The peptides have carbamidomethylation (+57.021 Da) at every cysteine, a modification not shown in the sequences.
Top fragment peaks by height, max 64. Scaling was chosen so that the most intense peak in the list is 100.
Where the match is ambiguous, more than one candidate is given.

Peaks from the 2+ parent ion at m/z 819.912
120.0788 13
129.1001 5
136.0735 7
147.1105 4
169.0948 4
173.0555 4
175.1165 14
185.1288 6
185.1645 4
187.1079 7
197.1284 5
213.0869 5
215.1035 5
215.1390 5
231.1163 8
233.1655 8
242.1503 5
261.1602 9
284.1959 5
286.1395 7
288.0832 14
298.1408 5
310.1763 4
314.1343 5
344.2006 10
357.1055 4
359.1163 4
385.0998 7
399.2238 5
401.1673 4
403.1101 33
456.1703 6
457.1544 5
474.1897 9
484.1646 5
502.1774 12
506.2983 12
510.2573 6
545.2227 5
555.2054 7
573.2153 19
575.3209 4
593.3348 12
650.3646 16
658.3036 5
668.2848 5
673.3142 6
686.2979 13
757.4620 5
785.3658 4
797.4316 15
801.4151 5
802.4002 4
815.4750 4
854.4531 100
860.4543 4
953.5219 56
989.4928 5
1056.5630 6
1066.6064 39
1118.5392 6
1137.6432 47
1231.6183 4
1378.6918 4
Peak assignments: 175.12 y1, 593.33 y5, 650.36 y6, 797.43 y7, 854.45 y8, 953.52 y9, 1066.61 y10, 1137.64 y11, 173.06 b2, 288.08 b3, 403.11 b4, 502.18 b5, 573.22 b6, 686.30 b7, 785.37 b8, 385.10 b4-H2O, 484.16 b5-H2O, 555.21 b6-H2O, 668.28 b7-H2O, 474.19 a5, 545.22 a6, 658.30 a7, 185.13 AL internal, 187.11 DV-CO internal, 215.10 DV internal, 284.20 VAL internal, 286.14 DVA internal, 399.22 DVAL internal, 401.17 DDVA internal, 120.08 imm F
Putative peptide: DGDDVALVGFGTFAVR (confidence 99%)
Mods: none | Monoisotopic mass: 1637.8049 Da | Share of listed intensity explained: 73% | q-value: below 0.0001 | Source protein: DNA-binding protein HU-beta (hupB, A0A6L9JJL4) | Stretches of unproven order: D1-G2, T12-V15

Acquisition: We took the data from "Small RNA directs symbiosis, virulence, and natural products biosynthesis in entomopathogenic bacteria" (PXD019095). The sample material stems from Photorhabdus laumondii. Digestion protease: trypsin. Measurements were performed with Q Exactive as the instrument.